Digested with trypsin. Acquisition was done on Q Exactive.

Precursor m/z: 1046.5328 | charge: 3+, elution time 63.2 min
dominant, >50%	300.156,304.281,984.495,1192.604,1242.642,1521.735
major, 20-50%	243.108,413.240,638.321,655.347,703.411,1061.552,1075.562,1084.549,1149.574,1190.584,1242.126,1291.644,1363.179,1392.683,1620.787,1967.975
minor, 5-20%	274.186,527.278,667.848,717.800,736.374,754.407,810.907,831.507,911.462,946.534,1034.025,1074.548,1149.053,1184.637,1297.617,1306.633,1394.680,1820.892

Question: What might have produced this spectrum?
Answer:
  ADLLNQVSETVFSLVETTEDDKSAASIVR	near certain, 99%

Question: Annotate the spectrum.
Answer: 274.186 -> y2 +VR; 703.411 -> y7; 831.507 -> y8 +K; 946.534 -> y9 +D; 1061.552 -> y10 +D; 1190.584 -> y11 +E; 1291.644 -> y12 +T; 1392.683 -> y13 +T; 1521.735 -> y14 +E; 1620.787 -> y15 +V; 810.907 -> y15++; 1820.892 -> y17 +SL; 1967.975 -> y18 +F; 984.495 -> y18++; 1034.025 -> y19++ +V; 1084.549 -> y20++ +T; 1192.604 -> y22++ +SE; 1242.126 -> y23++ +V; 1363.179 -> y25++ +NQ; 300.156 -> b3 +ADL; 413.240 -> b4 +L; 527.278 -> b5 +N; 655.347 -> b6 +Q; 754.407 -> b7 +V; 1075.562 -> y20-H2O++; 638.321 -> b6-NH3; 243.108 -> int(NQ)

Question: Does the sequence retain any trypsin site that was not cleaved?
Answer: missed=1; after K22.

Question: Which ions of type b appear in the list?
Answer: b3, b4, b5, b6 and b7.

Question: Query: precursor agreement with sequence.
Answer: The error is -0.3 ppm, given a calculated m/z of 1046.5331.

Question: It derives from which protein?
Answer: Microneme protein MIC11 (TGGT1_204530, A0A125YJF7), residues 40 to 68.